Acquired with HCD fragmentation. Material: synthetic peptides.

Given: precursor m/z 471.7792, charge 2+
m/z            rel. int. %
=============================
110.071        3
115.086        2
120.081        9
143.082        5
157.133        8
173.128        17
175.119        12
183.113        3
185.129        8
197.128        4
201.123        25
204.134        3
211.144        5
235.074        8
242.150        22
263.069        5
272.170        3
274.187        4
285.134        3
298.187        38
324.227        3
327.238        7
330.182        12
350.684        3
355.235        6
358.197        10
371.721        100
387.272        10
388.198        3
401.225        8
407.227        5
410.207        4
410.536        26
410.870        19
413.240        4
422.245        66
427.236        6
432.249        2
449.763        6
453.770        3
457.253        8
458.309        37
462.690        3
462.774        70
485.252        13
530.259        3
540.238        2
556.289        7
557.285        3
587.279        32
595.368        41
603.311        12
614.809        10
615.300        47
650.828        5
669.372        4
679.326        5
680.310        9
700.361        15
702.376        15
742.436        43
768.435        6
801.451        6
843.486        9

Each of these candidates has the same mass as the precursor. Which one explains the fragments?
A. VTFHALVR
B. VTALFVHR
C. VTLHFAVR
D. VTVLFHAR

VTFHALVR, labeled A. The b and y ion matches total 15 for A, 7 for B, 9 for C and 7 for D.

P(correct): 99%
Peak labels: 110.071 immonium H, 120.081 immonium F, 157.133 internal AL-CO, 173.128 a2, 175.119 y1, 183.113 b2-H2O, 185.129 internal AL, 201.123 b2, 274.187 y2, 285.134 internal FH, 298.187 y5++, 330.182 b3-H2O, 371.721 y6++, 387.272 y3, 413.240 y7-H2O++, 422.245 y7++, 457.253 a4, 458.309 y4, 462.774 parent-H2O++, 485.252 b4, 556.289 b5, 595.368 y5, 669.372 b6, 742.436 y6, 768.435 b7, 843.486 y7